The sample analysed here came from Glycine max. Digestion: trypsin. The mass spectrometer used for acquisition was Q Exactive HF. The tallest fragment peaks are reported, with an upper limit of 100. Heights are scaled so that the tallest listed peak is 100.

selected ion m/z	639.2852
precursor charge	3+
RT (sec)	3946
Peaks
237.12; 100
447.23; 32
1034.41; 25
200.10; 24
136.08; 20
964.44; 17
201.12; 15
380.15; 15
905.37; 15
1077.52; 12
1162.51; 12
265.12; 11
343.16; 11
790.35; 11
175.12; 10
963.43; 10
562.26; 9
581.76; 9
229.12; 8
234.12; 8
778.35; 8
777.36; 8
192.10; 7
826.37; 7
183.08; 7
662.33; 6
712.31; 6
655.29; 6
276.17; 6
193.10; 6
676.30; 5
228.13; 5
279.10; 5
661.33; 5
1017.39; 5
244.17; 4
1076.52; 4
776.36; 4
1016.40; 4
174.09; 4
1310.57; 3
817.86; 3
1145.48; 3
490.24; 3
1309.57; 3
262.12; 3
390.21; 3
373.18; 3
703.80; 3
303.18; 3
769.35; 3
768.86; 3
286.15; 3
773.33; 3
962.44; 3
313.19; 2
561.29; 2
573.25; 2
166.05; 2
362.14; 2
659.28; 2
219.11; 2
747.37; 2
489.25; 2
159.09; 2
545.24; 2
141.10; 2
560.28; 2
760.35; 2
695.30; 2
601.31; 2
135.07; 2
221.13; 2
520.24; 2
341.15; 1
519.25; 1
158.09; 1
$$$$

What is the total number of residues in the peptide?
The peptide has 16 residues.

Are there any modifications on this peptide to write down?
No, none.

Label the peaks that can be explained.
{"136.08": "immonium Y", "158.09": "y1-NH3", "175.12": "y1", "201.12": "int DL-CO", "228.13": "int LN", "229.12": "int DL", "234.12": "int NF-CO", "237.12": "a2", "262.12": "int NF", "265.12": "b2", "276.17": "int FK", "279.10": "int YD", "286.15": "y2-NH3", "303.18": "y2", "343.16": "int DLN", "362.14": "b3-H2O", "373.18": "y3-NH3", "380.15": "b3", "390.21": "y3", "447.23": "y4", "519.25": "int NFKE", "520.24": "int FKED", "545.24": "y5-NH3", "562.26": "y5", "573.25": "y10-NH3 2+", "581.76": "y10 2+", "655.29": "y11 2+", "659.28": "y6-NH3", "676.30": "y6", "703.80": "y12-NH3 2+", "712.31": "y12 2+", "760.35": "y13-NH3 2+", "768.86": "y13 2+", "790.35": "y7", "817.86": "y14-NH3 2+", "826.37": "y14 2+", "905.37": "y8", "1016.40": "y9-H2O", "1017.39": "y9-NH3", "1034.41": "y9", "1145.48": "y10-NH3", "1162.51": "y10", "1309.57": "y11", "1310.57": "y11 M+1"}

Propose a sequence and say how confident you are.
1) TYDLNFKEDNNDGSQR - 0.99

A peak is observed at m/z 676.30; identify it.
At m/z 676.30 the ion is y6, which denotes the last 6 residues (NDGSQR), charge 1+.

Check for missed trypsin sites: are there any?
1: after K7.

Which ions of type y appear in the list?
y1, y2, y3, y4, y5, y6, y7, y8, y9, y10, y11, y12, y13 and y14.